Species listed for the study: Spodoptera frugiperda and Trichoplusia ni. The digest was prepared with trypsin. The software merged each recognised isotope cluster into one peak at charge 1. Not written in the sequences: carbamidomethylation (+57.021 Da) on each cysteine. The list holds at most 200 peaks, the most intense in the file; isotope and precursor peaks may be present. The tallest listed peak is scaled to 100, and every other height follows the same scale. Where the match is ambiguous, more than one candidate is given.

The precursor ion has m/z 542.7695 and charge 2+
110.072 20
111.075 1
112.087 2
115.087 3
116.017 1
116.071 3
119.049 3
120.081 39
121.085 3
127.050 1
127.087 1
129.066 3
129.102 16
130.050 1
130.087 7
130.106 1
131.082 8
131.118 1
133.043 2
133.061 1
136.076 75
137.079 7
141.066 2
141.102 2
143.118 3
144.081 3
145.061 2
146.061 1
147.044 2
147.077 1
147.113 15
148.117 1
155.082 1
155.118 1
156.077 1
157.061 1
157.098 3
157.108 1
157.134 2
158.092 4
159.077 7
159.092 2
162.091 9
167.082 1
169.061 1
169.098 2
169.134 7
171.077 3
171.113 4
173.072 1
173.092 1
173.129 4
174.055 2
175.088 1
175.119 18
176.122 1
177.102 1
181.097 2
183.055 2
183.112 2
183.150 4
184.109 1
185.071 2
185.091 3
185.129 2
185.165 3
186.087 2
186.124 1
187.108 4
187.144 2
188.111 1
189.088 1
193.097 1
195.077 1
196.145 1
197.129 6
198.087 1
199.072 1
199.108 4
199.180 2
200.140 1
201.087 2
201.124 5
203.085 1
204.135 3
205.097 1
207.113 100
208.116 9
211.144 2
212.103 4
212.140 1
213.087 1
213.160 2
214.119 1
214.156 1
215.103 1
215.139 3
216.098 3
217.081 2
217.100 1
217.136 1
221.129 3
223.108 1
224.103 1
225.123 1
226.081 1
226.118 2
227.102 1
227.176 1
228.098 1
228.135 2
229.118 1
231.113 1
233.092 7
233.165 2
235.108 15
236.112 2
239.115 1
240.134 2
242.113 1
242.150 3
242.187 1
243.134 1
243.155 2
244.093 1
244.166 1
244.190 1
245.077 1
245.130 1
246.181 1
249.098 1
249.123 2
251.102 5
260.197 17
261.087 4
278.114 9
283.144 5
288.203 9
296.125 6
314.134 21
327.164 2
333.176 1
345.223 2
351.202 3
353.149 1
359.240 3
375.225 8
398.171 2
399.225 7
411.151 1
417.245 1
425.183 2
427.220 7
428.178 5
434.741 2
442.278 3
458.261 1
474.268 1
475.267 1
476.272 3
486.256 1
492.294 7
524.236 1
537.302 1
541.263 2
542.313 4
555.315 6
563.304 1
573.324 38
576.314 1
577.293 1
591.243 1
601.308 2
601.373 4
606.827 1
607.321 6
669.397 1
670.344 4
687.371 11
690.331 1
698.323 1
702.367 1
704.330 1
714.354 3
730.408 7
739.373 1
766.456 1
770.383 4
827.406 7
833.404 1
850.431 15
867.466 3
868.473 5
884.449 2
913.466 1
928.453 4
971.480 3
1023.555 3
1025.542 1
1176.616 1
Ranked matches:
- SFYNPTDLK	confident, 99%
Modified residues: none
Intensity explained: 55%
Bond coverage: 7 of 8
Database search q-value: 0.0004
Order taken from the database: S1-F2
Peak identities: 207.11 a2+, 136.08 Y immonium, 120.08 F immonium, 573.32 y5+, 314.13 int. PTD, 260.20 y2+, 129.10 y1-H2O+, 850.43 y7+, 147.11 y1+, 235.11 b2+, 687.37 y6+, 208.12 a2+ isotope, 278.11 int. YN, 375.23 y3+, 130.09 y1-NH3+, 427.22 int. PTDL, 137.08 Y immonium isotope, 555.32 y5-H2O+, 296.13 int. PTD-H2O, 201.12 int. DL-CO, 428.18 int. NPTD, 171.11 int. PT-CO, 212.10 int. NP, 199.11 int. PT, 670.34 y6-NH3+, 476.27 y4+, 121.09 F immonium isotope, 425.18 int. FYN, 181.10 int. PT-H2O, 236.11 b2+ isotope, 398.17 b3+, 217.08 int. TD, 242.19 y2-H2O+, 458.26 y4-H2O+, 199.07 int. TD-H2O, 229.12 int. DL, 130.11 y1-H2O+ isotope, 189.09 int. TD-CO, 148.12 y1+ isotope, 833.40 y7-NH3+, 184.11 int. NP-CO